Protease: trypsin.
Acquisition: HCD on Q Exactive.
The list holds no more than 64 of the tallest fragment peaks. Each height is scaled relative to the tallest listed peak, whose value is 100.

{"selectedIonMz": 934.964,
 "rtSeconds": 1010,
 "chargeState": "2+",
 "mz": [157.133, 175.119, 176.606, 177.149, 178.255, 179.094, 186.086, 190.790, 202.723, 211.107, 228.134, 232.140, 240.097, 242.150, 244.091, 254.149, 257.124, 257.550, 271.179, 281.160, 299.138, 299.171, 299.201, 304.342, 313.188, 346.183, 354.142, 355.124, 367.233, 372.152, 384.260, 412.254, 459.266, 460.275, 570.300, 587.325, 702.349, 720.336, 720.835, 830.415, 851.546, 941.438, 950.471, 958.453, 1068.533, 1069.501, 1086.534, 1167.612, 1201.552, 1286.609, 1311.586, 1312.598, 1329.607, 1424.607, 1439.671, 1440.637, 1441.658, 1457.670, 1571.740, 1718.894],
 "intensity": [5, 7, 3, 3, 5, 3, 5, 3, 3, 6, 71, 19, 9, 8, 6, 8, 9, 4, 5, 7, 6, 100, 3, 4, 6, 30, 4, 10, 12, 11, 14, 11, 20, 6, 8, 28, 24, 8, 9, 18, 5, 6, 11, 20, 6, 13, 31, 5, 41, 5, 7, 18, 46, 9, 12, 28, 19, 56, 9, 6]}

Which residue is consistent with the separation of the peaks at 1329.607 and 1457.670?
Observed 128.063, residue mass 128.059, matched to glutamine (Q).

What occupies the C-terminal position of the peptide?
Arginine (R).

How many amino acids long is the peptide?
16 amino acid residues.

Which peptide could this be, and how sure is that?
1. LNAIQQDQQQDQLNGR, 99%

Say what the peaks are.
y(1) = 175.119 | int. NA = 186.086 | b(2)-NH3 = 211.107 | b(2) = 228.134 | y(2) = 232.140 | int. IQ = 242.150 | int. QD = 244.091 | int. QQ = 257.124 | a(3) = 271.179 | b(3)-H2O = 281.160 | b(3) = 299.171 | int. AIQ = 313.188 | y(3) = 346.183 | int. QQD = 372.152 | a(4) = 384.260 | b(4) = 412.254 | y(4) = 459.266 | y(5)-NH3 = 570.300 | y(5) = 587.325 | y(6) = 702.349 | y(12)-H2O++ = 720.336 | y(12)-H2O++ isotope = 720.835 | y(7) = 830.415 | y(8)-NH3 = 941.438 | y(9)-NH3 = 1069.501 | y(9) = 1086.534 | y(10) = 1201.552 | y(11) = 1329.607 | y(12)-H2O = 1439.671 | y(12)-NH3 = 1440.637 | y(12) = 1457.670

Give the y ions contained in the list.
y1, y2, y3, y4, y5, y6, y7, y9, y10, y11 and y12.